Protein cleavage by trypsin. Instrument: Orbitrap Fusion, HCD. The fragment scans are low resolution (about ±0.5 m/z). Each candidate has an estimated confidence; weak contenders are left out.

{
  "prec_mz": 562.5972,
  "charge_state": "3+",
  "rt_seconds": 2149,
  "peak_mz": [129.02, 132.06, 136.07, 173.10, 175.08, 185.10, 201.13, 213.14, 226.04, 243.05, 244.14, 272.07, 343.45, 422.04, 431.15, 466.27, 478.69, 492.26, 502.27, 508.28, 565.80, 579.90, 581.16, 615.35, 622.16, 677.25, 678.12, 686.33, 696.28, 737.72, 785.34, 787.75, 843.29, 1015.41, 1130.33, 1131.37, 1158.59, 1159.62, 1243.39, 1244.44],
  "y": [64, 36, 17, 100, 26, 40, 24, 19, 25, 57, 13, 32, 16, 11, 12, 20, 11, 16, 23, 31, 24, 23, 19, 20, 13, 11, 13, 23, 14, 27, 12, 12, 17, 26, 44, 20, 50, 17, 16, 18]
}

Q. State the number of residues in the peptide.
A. 14 residues long.

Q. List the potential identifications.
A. TVNQIDGDFDDYKR
P(correct): 99%

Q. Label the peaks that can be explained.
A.
175.08: y1 +R
466.27: y3 +YK
581.16: y4 +D
696.28: y5 +D
1015.41: y8 +GDF
508.28: y8^2
1130.33: y9 +D
565.80: y9^2
1243.39: y10 +I
622.16: y10^2
686.33: y11^2 +Q
201.13: b2 +TV
677.25: y11-H2O^2
173.10: a2
422.04: b8^2 or y6^2
843.29: y6 or b8
136.07: imm. Y
1131.37: y9 isotope

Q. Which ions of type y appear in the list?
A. y1, y3, y4, y5, y8, y9, y10 and y11.